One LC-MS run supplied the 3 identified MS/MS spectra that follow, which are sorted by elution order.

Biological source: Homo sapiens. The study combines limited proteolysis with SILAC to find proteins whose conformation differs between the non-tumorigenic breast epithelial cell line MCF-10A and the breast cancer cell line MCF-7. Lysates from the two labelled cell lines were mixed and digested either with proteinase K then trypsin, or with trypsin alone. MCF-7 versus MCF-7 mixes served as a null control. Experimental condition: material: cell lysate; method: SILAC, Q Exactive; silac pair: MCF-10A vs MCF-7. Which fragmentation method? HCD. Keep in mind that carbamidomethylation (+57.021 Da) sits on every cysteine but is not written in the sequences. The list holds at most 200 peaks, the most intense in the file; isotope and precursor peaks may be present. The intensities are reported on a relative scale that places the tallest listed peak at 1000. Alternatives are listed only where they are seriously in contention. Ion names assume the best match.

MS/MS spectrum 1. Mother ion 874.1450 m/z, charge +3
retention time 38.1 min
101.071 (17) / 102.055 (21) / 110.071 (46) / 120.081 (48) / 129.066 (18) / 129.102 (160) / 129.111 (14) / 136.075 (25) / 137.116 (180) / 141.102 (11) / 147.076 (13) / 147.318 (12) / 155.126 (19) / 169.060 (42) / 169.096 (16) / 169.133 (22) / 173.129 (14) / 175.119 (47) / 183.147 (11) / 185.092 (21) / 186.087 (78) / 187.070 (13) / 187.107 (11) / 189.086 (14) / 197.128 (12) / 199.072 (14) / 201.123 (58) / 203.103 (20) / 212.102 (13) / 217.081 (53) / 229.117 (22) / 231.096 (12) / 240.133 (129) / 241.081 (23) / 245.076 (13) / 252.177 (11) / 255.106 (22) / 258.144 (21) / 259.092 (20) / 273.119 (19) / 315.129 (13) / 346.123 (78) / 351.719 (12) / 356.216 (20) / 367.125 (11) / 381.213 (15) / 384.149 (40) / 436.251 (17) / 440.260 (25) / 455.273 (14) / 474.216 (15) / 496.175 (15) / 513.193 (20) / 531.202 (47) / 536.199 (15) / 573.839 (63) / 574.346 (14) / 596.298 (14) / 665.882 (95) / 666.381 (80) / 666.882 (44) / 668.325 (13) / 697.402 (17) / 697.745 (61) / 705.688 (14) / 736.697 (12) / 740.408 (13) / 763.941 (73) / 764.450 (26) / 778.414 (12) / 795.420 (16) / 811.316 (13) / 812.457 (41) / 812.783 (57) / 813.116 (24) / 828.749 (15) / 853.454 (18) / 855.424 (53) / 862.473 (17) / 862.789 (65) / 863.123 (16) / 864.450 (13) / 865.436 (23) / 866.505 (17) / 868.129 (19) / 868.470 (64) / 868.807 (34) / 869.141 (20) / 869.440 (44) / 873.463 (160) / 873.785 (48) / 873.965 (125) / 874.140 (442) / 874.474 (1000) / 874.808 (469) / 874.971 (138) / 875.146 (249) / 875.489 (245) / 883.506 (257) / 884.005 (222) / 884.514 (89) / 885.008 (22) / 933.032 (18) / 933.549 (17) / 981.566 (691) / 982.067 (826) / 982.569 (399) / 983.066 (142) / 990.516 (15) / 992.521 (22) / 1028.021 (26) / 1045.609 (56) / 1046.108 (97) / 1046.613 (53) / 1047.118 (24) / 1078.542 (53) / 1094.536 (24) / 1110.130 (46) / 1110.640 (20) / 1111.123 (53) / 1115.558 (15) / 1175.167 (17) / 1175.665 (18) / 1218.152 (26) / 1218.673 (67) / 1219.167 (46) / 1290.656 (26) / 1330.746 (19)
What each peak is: y1 = 175.119, y6 2+ = 356.216, y8 2+ = 440.260, y11 2+ = 573.839, y13 = 1330.746, y13 2+ = 665.882, y15 2+ = 763.941, y18 2+ = 883.506, y19 2+ = 933.032, y20 2+ = 981.566, y21 2+ = 1045.609, y22 2+ = 1110.130, y24 2+ = 1218.152, b2 = 186.087, b3 = 273.119, b5 = 531.202, b8 = 855.424, b11 = 1094.536, b12 2+ = 596.298, b13 = 1290.656, y8-NH3 = 862.473, b2-NH3 = 169.060, b3-H2O = 255.106, b4-H2O = 384.149, b5-H2O = 513.193, prec-H2O 3+ = 868.129, prec-NH3 3+ = 868.470, prec 3+ = 874.140, internal PA-CO = 141.102, internal PA = 169.096, internal PV-CO = 169.133, internal PS = 185.092, internal SE-CO = 189.086, internal PV = 197.128, internal SE-H2O = 199.072, internal SE = 217.081, internal EE-CO = 231.096, internal PAA = 240.133, internal EE-H2O = 241.081, internal EK = 258.144, internal EE = 259.092, internal SEE = 346.123, internal PVPS = 381.213, internal PVPAA = 436.251, internal SEEK = 474.216, imm Q = 101.071, imm E = 102.055, y11 2+ M+1 = 574.346, y13 2+ M+1 = 666.381, y13 2+ M+2 = 666.882, y15 2+ M+1 = 764.450, prec-NH3 3+ M+1 = 868.807, prec-NH3 3+ M+2 = 869.141, prec 3+ M+1 = 874.474, prec 3+ M+2 = 874.808, prec 3+ M+3 = 875.146, y18 2+ M+1 = 884.005, y18 2+ M+2 = 884.514, y18 2+ M+3 = 885.008, y20 2+ M+1 = 982.067, y20 2+ M+2 = 982.569, y20 2+ M+3 = 983.066, y21 2+ M+1 = 1046.108, y21 2+ M+2 = 1046.613, y21 2+ M+3 = 1047.118, y22 2+ M+1 = 1110.640
Sequence: GQSEEKPVPAAPVPSPVAPAPVPSRR
Reliability: 99%
Modifications: none
Neutral mass: 2619.413 Da
Residues the ladder does not order: G1-Q2, P9-A11, P14-S15, P16-A18, P19-A20, P21-R25

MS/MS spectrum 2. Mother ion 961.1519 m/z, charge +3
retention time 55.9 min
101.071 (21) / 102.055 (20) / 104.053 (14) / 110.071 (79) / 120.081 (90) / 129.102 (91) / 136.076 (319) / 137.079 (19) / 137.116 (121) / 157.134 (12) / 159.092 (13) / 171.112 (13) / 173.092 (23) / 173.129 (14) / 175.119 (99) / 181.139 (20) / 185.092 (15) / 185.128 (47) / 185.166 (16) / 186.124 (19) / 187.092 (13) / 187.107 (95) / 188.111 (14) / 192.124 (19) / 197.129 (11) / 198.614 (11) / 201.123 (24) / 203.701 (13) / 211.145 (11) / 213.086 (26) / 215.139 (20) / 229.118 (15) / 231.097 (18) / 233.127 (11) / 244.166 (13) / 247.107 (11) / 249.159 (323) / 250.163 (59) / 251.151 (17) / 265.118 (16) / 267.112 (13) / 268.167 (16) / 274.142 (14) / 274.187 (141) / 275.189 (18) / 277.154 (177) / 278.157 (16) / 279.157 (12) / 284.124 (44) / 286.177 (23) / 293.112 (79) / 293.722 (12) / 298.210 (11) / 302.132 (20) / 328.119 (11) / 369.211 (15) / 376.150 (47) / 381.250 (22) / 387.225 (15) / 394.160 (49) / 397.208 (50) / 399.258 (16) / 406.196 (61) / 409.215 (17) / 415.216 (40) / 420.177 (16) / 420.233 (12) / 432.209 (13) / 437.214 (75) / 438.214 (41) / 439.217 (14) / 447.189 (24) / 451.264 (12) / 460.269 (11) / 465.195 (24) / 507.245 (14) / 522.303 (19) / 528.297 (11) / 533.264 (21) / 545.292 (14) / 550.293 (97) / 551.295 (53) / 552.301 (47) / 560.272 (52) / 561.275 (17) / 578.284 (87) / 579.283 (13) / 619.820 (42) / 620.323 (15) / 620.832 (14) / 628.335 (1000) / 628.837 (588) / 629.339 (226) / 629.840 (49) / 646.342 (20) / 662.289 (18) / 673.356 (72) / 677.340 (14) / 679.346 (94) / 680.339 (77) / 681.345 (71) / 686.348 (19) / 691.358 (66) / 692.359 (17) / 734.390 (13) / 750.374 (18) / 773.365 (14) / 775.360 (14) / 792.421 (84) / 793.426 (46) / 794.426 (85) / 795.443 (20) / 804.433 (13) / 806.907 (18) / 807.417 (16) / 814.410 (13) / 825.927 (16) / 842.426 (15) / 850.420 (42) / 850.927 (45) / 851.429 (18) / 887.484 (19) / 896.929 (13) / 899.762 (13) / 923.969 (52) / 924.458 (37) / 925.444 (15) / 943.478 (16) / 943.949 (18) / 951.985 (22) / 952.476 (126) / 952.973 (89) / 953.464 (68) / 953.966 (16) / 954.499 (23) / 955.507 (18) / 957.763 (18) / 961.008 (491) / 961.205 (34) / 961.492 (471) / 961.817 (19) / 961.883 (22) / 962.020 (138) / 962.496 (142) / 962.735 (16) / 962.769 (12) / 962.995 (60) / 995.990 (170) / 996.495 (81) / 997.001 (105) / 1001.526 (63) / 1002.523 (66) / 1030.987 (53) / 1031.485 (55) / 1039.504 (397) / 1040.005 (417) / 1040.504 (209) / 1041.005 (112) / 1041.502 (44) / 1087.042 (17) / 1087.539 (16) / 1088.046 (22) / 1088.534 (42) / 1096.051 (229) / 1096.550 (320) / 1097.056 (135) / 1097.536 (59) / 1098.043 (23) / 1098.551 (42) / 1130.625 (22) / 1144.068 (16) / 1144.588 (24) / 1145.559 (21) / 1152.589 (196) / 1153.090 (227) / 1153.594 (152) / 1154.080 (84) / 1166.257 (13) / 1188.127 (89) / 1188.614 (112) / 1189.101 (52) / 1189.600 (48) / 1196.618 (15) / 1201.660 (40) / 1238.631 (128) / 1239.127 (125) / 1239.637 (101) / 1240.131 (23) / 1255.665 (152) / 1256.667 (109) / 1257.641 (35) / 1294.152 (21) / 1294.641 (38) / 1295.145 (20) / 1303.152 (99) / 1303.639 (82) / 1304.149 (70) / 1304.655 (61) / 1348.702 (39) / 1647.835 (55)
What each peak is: y1 = 175.119, y3 = 451.264, y10 = 1255.665, y10 2+ = 628.335, y12 2+ = 750.374, y13 2+ = 806.907, y14 2+ = 850.420, y15 2+ = 923.969, y16 2+ = 952.476, y17 2+ = 995.990, y18 2+ = 1039.504, y19 2+ = 1096.051, y20 2+ = 1152.589, y22 2+ = 1238.631, y23 2+ = 1303.152, b2 = 277.154, b3 = 406.196, b4 = 507.245, b5 = 578.284, b6 = 691.358, y10-NH3 2+ = 619.820, y11-NH3 2+ = 677.340, y16-H2O 2+ = 943.478, y16-NH3 2+ = 943.949, y18-NH3 2+ = 1030.987, y19-H2O 2+ = 1087.042, y20-NH3 2+ = 1144.068, y23-H2O 2+ = 1294.152, y23-NH3 2+ = 1294.641, b5-H2O = 560.272, b6-H2O = 673.356, a2 = 249.159, internal AL-CO = 157.134, internal TA = 173.092, internal LS-CO = 173.129, internal DP-CO = 185.092, internal AL = 185.128, internal LS = 201.123, internal DP = 213.086, internal ET = 231.097, internal YE-CO = 265.118, internal TAL-H2O = 268.167, internal ETA-H2O = 284.124, internal TAL = 286.177, internal YE = 293.112, internal ALL = 298.210, internal ETA = 302.132, internal YET-H2O = 376.150, internal YET = 394.160, internal TALL = 399.258, internal ETAL = 415.216, internal YETA = 465.195, imm Q = 101.071, imm E = 102.055, imm H = 110.071, imm F = 120.081, imm Y = 136.076, imm Y M+1 = 137.079, a2 M+1 = 250.163, b2 M+1 = 278.157, b5-H2O M+1 = 561.275, b5 M+1 = 579.283, y10-NH3 2+ M+1 = 620.323, y10 2+ M+1 = 628.837, y10 2+ M+2 = 629.339, y10 2+ M+3 = 629.840, b6 M+1 = 692.359, y14 2+ M+1 = 850.927, y14 2+ M+2 = 851.429, y16 2+ M+1 = 952.973, y17 2+ M+1 = 996.495, y17 2+ M+2 = 997.001, y18-NH3 2+ M+1 = 1031.485, y18 2+ M+1 = 1040.005, y18 2+ M+2 = 1040.504, y18 2+ M+3 = 1041.005, y19-H2O 2+ M+1 = 1087.539, y19-H2O 2+ M+2 = 1088.046, y19 2+ M+1 = 1096.550, y19 2+ M+2 = 1097.056, y20 2+ M+1 = 1153.090, y20 2+ M+2 = 1153.594, y22 2+ M+1 = 1239.127, y22 2+ M+2 = 1239.637, y22 2+ M+3 = 1240.131, y10 M+1 = 1256.667, y23-NH3 2+ M+1 = 1295.145
Sequence: LYETALLSSGFSLEDPQTHANRIYR
Reliability: 99%
Modifications: none
Neutral mass: 2880.434 Da
Residues the ladder does not order: L1-Y2, E14-D15, P16-R22, I23-Y24

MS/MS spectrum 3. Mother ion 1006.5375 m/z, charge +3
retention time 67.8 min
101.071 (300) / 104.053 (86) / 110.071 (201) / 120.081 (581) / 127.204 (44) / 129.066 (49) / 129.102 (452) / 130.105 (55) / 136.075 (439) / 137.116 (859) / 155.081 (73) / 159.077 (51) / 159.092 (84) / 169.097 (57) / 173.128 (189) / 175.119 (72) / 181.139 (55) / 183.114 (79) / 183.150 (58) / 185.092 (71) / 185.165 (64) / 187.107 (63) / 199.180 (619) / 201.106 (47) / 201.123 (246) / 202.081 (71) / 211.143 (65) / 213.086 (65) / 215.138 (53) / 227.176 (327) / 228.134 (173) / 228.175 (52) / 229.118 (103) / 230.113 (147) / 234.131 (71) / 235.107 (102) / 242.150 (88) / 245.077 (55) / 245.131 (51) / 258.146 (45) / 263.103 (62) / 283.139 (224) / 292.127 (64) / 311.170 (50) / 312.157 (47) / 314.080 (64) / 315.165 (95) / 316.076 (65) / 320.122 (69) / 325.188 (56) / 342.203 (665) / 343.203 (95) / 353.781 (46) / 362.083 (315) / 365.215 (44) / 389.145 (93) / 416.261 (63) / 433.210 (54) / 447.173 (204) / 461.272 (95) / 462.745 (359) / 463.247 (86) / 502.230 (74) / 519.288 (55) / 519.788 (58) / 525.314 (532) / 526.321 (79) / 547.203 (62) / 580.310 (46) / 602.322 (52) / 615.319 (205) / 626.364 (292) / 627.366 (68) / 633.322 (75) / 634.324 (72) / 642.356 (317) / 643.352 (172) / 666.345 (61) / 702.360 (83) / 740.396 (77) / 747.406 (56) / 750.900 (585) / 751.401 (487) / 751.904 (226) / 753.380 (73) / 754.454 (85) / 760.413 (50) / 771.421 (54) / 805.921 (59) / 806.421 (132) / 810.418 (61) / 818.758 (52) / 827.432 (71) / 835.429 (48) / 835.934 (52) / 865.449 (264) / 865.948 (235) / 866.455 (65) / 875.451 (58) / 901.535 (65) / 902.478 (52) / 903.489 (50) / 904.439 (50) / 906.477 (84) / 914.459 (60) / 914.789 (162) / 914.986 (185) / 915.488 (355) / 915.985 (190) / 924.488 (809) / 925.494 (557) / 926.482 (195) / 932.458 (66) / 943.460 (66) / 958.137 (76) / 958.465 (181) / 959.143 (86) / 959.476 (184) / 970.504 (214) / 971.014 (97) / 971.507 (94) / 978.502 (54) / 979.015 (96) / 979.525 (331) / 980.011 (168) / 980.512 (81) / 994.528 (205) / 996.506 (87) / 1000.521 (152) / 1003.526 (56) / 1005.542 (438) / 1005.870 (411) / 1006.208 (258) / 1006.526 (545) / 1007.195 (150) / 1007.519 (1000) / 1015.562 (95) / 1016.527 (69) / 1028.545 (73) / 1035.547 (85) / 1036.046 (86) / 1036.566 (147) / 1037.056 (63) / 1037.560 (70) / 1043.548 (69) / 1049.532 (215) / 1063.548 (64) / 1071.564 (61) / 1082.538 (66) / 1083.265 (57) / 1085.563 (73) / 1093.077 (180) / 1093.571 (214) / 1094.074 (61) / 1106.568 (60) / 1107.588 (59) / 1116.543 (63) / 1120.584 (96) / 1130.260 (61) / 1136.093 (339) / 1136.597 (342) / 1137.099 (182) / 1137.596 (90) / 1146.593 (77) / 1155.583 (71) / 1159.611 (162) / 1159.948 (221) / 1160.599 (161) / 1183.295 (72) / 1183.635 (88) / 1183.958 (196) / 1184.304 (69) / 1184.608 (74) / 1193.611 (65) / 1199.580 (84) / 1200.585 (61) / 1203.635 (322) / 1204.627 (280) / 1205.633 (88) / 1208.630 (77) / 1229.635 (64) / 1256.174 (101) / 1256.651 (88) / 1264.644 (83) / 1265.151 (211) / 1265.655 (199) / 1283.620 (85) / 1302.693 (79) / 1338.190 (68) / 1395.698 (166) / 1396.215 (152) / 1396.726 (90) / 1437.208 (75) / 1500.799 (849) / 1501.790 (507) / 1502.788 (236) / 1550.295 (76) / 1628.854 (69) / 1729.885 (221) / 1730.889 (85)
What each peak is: y2 = 215.138, y5 = 525.314, y6 = 626.364, y7 = 754.454, y8 = 901.535, y9 = 1015.562, y10 = 1146.593, y11 = 1203.635, y11 2+ = 602.322, y12 = 1302.693, y13 2+ = 702.360, y14 = 1500.799, y14 2+ = 750.900, y15 = 1628.854, y16 = 1729.885, y16 2+ = 865.449, y17 2+ = 914.986, y18 2+ = 979.015, y19 2+ = 1035.547, y21 2+ = 1136.093, y24 2+ = 1264.644, y25 2+ = 1338.190, y26 2+ = 1395.698, b2 = 227.176, b3 = 342.203, b6 = 633.322, y15-H2O 2+ = 805.921, y15-NH3 2+ = 806.421, y17-NH3 2+ = 906.477, y18-NH3 2+ = 970.504, y24-NH3 2+ = 1256.174, b6-H2O = 615.319, b10-NH3 = 1043.548, a2 = 199.180, prec-NH3 3+ = 1000.521, internal GP = 155.081, internal SL-CO = 173.128, internal SL-H2O = 183.114, internal SL = 201.123, internal SN = 202.081, internal NL = 228.134, internal LD = 229.118, internal TQ = 230.113, internal DF-CO = 235.107, internal LQ = 242.150, internal GSL = 258.146, internal DF = 263.103, internal FGS = 292.127, internal LSN = 315.165, internal DFG = 320.122, imm Q = 101.071, imm M = 104.053, imm F = 120.081, b3 M+1 = 343.203, y5 M+1 = 526.321, y6 M+1 = 627.366, b6 M+1 = 634.324, y14 2+ M+1 = 751.401, y14 2+ M+2 = 751.904, y16 2+ M+1 = 865.948, y16 2+ M+2 = 866.455, y17 2+ M+1 = 915.488, y17 2+ M+2 = 915.985, y18 2+ M+1 = 979.525, y19 2+ M+1 = 1036.046, y21 2+ M+1 = 1136.597, y21 2+ M+2 = 1137.099, y21 2+ M+3 = 1137.596, y24 2+ M+1 = 1265.151, y24 2+ M+2 = 1265.655, y14 M+1 = 1501.790, y14 M+2 = 1502.788, y16 M+1 = 1730.889
Sequence: LLDFGSLSNLQVTQPTVGMNFKTPRGPV isolated at M+1
Reliability: 90%
Modifications: none
Neutral mass: 3016.591 Da (M+1 peak)
Residues the ladder does not order: G5-S6, S8-N9, P24-G26, P27-V28